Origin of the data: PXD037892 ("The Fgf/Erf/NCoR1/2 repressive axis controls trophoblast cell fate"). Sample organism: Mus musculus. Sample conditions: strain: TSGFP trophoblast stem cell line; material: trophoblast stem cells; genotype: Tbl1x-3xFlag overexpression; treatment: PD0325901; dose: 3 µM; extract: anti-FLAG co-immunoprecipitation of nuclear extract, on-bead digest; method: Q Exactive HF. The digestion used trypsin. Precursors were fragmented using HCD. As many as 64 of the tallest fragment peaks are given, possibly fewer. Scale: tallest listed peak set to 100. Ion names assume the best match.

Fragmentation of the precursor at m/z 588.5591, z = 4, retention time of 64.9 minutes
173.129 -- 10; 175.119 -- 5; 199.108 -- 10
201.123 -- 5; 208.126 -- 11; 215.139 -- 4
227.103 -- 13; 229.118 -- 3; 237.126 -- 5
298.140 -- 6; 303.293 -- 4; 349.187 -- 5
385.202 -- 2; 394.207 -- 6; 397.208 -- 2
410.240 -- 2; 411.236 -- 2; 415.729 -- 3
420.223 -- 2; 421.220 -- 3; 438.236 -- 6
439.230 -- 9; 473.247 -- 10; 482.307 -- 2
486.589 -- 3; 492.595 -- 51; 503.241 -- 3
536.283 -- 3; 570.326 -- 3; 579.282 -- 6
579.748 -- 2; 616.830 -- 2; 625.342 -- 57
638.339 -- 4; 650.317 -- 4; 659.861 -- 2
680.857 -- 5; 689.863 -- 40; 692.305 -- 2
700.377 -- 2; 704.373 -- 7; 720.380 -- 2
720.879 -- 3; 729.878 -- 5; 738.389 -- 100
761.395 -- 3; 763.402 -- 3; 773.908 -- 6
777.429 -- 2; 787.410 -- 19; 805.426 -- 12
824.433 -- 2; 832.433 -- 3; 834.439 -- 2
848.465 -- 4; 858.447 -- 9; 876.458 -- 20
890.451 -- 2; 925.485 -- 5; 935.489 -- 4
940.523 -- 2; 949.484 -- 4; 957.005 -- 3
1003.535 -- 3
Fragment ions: {"738.389": "y14++", "625.342": "y12++", "492.595": "y14+++", "689.863": "y13++", "876.458": "b9", "787.410": "b8-H2O", "227.103": "int PE", "805.426": "b8", "473.247": "y4", "173.129": "a2", "199.108": "int PE-CO", "439.230": "b4", "858.447": "b9-H2O", "704.373": "b7", "394.207": "b8-H2O++", "298.140": "int APE", "438.236": "int PPATA", "773.908": "y15++", "201.123": "b2", "729.878": "y14-NH3++", "925.485": "y9", "680.857": "y13-H2O++", "175.119": "y1", "237.126": "y4++", "638.339": "y19+++", "848.465": "a9", "215.139": "int LT", "957.005": "y19++", "536.283": "b5", "421.220": "b4-H2O", "700.377": "y7", "824.433": "y16++", "616.830": "y12-NH3++", "411.236": "a4", "777.429": "a8"}
Match: SLTHPPATAPEAPRPQGGLPSNR - almost certain
Bonds covered: 12 of 22
From protein: Probable helicase senataxin (Setx, A2AKX3)
Further peaks fit a co-eluting peptide: EITALAPSTM(ox)K, charge 2, m/z 589.31; its peaks: y5 579.282, y6 650.317, y7 763.402, y8 834.439, y9 935.489